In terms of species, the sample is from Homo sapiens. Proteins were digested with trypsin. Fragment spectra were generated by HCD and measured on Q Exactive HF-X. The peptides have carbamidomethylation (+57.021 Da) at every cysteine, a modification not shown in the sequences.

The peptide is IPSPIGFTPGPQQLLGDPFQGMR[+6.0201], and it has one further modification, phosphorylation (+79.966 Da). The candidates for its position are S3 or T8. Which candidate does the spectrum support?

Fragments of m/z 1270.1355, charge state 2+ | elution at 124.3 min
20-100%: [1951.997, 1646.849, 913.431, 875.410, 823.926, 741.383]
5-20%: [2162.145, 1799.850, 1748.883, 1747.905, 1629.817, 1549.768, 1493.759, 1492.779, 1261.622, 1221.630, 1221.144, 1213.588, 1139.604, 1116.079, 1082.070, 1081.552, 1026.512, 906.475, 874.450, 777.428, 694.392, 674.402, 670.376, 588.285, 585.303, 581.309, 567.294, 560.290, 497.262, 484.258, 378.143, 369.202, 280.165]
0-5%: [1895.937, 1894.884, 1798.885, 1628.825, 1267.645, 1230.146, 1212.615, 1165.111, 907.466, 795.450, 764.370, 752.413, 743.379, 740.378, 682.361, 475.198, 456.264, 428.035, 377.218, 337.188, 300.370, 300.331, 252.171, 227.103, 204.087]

When tested against b3 at 378.143, y16 at 1747.905 and y18 at 1951.997, the placement at S3 holds and the placement at T8 does not. Site = S3; peptide = IPS[+79.9663]PIGFTPGPQQLLGDPFQGMR[+6.0201].

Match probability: 99%
Ion assignments:
280.165: b3-H3PO4
369.202: y3
377.218: b4-H3PO4
378.143: b3
475.198: b4
497.262: y4
560.290: a5
588.285: b5
694.392: b7-H3PO4
741.383: y6
795.450: b8-H3PO4
823.926: y15(2+)
874.450: y16(2+)
875.410: b8-H2O
913.431: y8
1026.512: y9
1081.552: y20(2+)
1116.079: y21-H3PO4(2+)
1139.604: y10
1213.588: y22(2+)
1221.144: prec-H3PO4(2+)
1261.622: prec-NH3(2+)
1267.645: y11
1492.779: y13
1628.825: y15-H2O
1629.817: y15-NH3
1646.849: y15
1747.905: y16
1798.885: b17
1895.937: b18
1951.997: y18
2162.145: y20